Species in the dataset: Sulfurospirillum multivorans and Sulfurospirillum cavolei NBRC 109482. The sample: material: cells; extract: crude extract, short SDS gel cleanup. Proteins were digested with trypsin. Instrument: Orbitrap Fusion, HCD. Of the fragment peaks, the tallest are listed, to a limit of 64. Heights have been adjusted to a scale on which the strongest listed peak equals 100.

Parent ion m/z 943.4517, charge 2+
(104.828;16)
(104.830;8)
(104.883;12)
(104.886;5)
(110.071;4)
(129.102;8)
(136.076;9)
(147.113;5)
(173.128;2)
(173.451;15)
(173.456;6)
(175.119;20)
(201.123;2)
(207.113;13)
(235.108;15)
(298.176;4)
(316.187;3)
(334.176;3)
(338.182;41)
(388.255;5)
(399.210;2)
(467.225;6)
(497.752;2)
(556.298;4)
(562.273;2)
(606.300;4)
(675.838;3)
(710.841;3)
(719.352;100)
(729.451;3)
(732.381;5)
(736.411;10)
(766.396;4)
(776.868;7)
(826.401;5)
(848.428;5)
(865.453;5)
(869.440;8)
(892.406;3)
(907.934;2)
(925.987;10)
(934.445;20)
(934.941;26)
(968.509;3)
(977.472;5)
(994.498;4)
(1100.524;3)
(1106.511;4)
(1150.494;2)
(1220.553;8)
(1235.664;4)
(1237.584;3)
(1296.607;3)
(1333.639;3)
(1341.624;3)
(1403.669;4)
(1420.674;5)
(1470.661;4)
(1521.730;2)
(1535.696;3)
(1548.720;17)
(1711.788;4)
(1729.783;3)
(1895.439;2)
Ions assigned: 175.119 -> y(1) +R | 338.182 -> y(2) +Y | 467.225 -> y(3) +E | 736.411 -> y(5) +IR | 865.453 -> y(6) +E | 994.498 -> y(7) +E | 497.752 -> y(7)^2+ | 562.273 -> y(8)^2+ +E | 1237.584 -> y(9) +N | 675.838 -> y(10)^2+ +L | 719.352 -> y(11)^2+ +S | 776.868 -> y(12)^2+ +D | 826.401 -> y(13)^2+ +V | 907.934 -> y(14)^2+ +Y | 235.108 -> b(2) +AY | 334.176 -> b(3) +V | 892.406 -> b(8) | 1150.494 -> b(10) +EE | 1548.720 -> b(13) +IRE | 1711.788 -> b(14) +Y | 606.300 -> y(4)-NH3 | 848.428 -> y(6)-NH3 | 977.472 -> y(7)-NH3 | 1106.511 -> y(8)-NH3 | 1220.553 -> y(9)-NH3 | 1333.639 -> y(10)-NH3 | 1420.674 -> y(11)-NH3 | 710.841 -> y(11)-NH3^2+ | 1535.696 -> y(12)-NH3 | 207.113 -> a(2) | 934.445 -> precursor-H2O^2+ | 934.941 -> precursor-NH3^2+ | 173.128 -> int(SL-CO) | 201.123 -> int(SL) | 136.076 -> Y immonium
Putative peptide: AYVDSLNEEEIREYR 99%
Modifications: none | Formula: C81H124N22O30 | Monoisotopic mass: 1884.8854 Da | Bonds covered: 13 of 14 | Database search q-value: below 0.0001 | Protein match: Glutamine--tRNA ligase (glnS, A0AA86AL08) | Location: 116-130 | Species: Sulfurospirillum multivorans | Order not fixed by the main ion series: I11-R12